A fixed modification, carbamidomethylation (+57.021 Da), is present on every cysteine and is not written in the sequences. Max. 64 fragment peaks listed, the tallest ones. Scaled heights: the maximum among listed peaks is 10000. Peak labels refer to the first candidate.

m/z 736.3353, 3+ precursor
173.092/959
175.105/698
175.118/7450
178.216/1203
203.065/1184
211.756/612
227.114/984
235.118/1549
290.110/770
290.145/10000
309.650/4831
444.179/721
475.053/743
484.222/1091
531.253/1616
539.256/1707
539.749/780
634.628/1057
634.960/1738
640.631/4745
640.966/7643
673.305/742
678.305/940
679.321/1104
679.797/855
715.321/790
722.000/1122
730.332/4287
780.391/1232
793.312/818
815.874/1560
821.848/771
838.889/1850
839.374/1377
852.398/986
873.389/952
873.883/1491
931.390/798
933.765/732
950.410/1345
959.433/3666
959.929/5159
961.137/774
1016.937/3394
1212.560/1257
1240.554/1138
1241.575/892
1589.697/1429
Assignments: 175.12 (y1); 290.15 (y2); 309.65 (y5++); 484.22 (y8++); 678.31 (y11++); 838.89 (y14++); 640.63 (y16+++); 173.09 (b2); 531.25 (b5); 852.40 (b8); 539.26 (b10++); 1240.55 (b11); 1589.70 (b14); 959.43 (b17++); 1016.94 (b18++); 715.32 (y6-H2O); 950.41 (y8-NH3); 730.33 (p-H2O+++); 203.07 (int. DS); 235.12 (int. PH); 640.97 (y16+++ M+1); 959.93 (b17++ M+1)
Proposed peptide: TADSRPHSPQYPHDGRDDR
Match probability: 0.90
Runners-up: nothing close
Modified residues: none
Molecular formula: C90H135N33O33
Error: -2.7 ppm
Explained intensity: 72%
Backbone bonds with an ion: 9 of 18
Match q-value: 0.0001
Protein match: 5,6-dihydroxyindole-2-carboxylic acid oxidase (TYRP1, P17643)
Protein positions: 69-87
Organism: Homo sapiens
Measured neutral mass: 2205.984 Da

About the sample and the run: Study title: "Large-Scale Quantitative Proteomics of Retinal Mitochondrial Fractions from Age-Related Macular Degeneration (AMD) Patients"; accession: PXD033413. The sample analysed here came from Homo sapiens. Conditions of this sample: material: retinal pigment epithelium, organelle-enriched fraction; clinical group: early AMD (Minnesota Grading System stage 2). The enzyme used for digestion was trypsin. Acquisition was done on Orbitrap Fusion Lumos.